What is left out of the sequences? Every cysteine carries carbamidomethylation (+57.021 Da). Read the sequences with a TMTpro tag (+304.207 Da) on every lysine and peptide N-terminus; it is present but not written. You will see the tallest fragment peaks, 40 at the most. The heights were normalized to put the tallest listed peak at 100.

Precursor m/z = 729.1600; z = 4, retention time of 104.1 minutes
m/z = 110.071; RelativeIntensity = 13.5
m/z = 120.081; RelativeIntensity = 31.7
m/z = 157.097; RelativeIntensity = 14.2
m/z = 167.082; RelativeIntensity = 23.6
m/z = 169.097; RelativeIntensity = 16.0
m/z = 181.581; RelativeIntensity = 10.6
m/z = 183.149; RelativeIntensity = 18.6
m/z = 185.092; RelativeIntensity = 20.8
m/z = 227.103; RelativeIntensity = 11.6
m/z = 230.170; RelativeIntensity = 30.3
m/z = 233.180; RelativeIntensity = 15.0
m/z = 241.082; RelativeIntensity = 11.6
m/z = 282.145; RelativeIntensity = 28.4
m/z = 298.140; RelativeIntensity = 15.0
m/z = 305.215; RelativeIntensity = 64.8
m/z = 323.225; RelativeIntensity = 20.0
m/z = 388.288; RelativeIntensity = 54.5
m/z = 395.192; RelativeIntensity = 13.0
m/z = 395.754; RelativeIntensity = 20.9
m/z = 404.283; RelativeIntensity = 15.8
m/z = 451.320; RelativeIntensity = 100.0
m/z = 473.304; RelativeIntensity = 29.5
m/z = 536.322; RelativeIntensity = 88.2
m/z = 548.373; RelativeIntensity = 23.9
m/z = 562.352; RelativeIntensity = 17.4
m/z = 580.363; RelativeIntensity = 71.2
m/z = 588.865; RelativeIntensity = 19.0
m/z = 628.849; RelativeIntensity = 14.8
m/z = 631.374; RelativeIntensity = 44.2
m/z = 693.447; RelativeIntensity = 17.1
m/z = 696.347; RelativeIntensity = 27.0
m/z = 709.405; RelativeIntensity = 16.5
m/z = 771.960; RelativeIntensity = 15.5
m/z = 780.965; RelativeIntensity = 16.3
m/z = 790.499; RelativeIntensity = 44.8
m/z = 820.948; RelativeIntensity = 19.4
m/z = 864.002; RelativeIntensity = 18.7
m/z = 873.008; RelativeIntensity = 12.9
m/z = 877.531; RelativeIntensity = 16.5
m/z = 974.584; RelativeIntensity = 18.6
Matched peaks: y1 (451.32) | y2 (580.36) | y3 (693.45) | y4 (790.50) | y4 2+ (395.75) | y5 (877.53) | y6 (974.58) | y7 2+ (536.32) | b1 (404.28) | y2-H2O (562.35) | b2-H3PO4 (473.30) | b6-H3PO4 2+ (588.87) | b6-H2O 2+ (628.85) | b10-H3PO4 2+ (780.97) | b10-H2O 2+ (820.95) | b12-H3PO4 2+ (873.01) | int PS-CO (157.10) | int PS-H2O (167.08) | int PS (185.09) | int PSP (282.15) | cleaved tag (305.22)
Candidate: VS(+79.97)PSKSPSLSPSPPSPLEK (70%) or VSPSKS(+79.97)PSLSPSPPSPLEK (20%)
Species: Homo sapiens

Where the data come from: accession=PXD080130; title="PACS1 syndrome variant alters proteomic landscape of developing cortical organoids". Species sampled: Homo sapiens. The sample: material: cortical organoids. Protein digestion was performed with trypsin. Fragmentation by HCD; spectra measured on Orbitrap Fusion Lumos.